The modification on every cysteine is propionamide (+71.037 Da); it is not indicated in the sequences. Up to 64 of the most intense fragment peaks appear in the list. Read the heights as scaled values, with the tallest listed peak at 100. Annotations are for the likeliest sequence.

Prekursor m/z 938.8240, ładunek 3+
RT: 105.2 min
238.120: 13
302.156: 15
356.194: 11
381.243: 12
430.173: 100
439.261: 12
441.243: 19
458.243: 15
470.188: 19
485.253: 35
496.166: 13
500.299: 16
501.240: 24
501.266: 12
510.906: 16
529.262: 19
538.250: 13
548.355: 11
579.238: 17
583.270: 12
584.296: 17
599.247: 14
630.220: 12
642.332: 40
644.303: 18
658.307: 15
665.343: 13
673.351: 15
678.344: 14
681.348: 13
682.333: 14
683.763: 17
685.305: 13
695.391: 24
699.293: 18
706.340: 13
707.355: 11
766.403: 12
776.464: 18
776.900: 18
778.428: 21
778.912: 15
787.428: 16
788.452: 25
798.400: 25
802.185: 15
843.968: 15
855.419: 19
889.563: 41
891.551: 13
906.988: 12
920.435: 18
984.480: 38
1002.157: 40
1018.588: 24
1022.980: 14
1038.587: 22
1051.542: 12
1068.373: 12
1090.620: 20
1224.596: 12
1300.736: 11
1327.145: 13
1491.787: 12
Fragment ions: 548.355 [y4], 776.464 [y6], 889.563 [y7], 1018.588 [y8], 695.391 [y13^2], 787.428 [y15^2], 843.968 [y16^2], 430.173 [b3], 642.332 [b5], 984.480 [b8], 1300.736 [y12-H2O], 778.428 [y15-H2O^2], 778.912 [y15-NH3^2], 906.988 [y18-H2O^2], 1224.596 [b11-NH3], 356.194 [internal QQV]
Proposed peptides:
1) [+42.0106]-MQQVLDNLGSLPSATGAAELDLIFLR | 0.90
Monoisotopic mass: 2813.4633 Da
Precursor mass error: -4.7 ppm
Intensity explained: 34%
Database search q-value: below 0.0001
From protein: MAGUK p55 subfamily member 2 (MPP2, Q14168)
Precursor neutral mass: 2813.450 Da

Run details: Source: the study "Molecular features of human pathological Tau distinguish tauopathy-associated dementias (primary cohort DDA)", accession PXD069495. The sample originates from Homo sapiens. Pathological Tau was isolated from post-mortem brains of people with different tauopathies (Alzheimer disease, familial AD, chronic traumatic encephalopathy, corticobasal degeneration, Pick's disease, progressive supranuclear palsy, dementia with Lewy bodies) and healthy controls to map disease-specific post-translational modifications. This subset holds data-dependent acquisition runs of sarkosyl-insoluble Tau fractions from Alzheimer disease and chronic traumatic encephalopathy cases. The enzyme used for digestion was trypsin. Spectra were acquired on timsTOF Pro.